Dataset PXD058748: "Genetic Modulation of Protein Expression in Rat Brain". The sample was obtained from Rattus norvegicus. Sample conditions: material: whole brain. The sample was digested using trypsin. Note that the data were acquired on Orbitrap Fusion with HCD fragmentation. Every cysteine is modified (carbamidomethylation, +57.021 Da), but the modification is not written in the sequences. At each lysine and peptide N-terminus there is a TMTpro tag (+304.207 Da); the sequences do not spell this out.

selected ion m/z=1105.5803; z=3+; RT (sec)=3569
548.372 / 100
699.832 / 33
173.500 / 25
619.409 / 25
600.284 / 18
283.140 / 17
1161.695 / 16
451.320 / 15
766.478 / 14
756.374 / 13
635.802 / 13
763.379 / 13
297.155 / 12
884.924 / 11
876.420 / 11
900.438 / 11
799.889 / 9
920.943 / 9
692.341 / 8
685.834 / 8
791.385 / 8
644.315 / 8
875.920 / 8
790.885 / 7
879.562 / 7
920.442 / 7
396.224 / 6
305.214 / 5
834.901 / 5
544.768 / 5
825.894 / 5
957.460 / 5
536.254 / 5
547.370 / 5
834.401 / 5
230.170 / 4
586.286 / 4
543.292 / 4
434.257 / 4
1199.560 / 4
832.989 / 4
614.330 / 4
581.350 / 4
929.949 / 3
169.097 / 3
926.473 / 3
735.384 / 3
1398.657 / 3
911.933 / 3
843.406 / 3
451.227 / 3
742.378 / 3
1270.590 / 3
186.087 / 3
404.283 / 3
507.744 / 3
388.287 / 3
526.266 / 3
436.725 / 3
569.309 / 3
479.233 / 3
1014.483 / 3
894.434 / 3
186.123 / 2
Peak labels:
| m/z | ion |
|---|---|
| 169.097 | int(AP) |
| 186.087 | int(GQ) |
| 283.140 | int(QPG) |
| 297.155 | int(PAQ) |
| 305.214 | whole tag |
| 396.224 | int(PGQL) |
| 434.257 | b1 |
| 451.227 | int(PAQPG) |
| 451.320 | y1 |
| 479.233 | b6^2 |
| 507.744 | b7^2 |
| 536.254 | b8^2 |
| 543.292 | int(PGQLF) |
| 548.372 | y2 |
| 581.350 | y8^2 |
| 600.284 | b9^2 |
| 614.330 | int(PGQLFA) |
| 619.409 | y3 |
| 635.802 | b10^2 |
| 692.341 | b3 |
| 699.832 | b11^2 |
| 735.384 | a4 |
| 756.374 | b12^2 |
| 763.379 | b4 |
| 766.478 | y4 |
| 790.885 | b13-H2O^2 |
| 791.385 | b13-H2O^2+i |
| 799.889 | b13^2 |
| 834.401 | b14-H2O^2 |
| 834.901 | b14-H2O^2+i |
| 843.406 | b14^2 |
| 879.562 | y5 |
| 884.924 | b15-H2O^2 |
| 900.438 | b5 |
| 920.442 | b16-H2O^2 |
| 920.943 | b16-NH3^2 |
| 957.460 | b6 |
| 1014.483 | b7 |
| 1161.695 | y8 |
| 1199.560 | b9 |
| 1270.590 | b10 |
| 1398.657 | b11 |
ID: EEEAHGGGQAQLSSTAPAQPGQLFAPK
Estimated confidence: 99%
Next best: none
Modifications: only the fixed ones | Calculated monoisotopic mass: 3313.7188 Da | Precursor error: +0.1 ppm | Bonds covered: 19 of 26 | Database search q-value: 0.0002 | Protein match: SET binding factor 1 (Sbf1, M0RAP5) | Order not fixed by the main ion series: T15-Q19, P20-Q22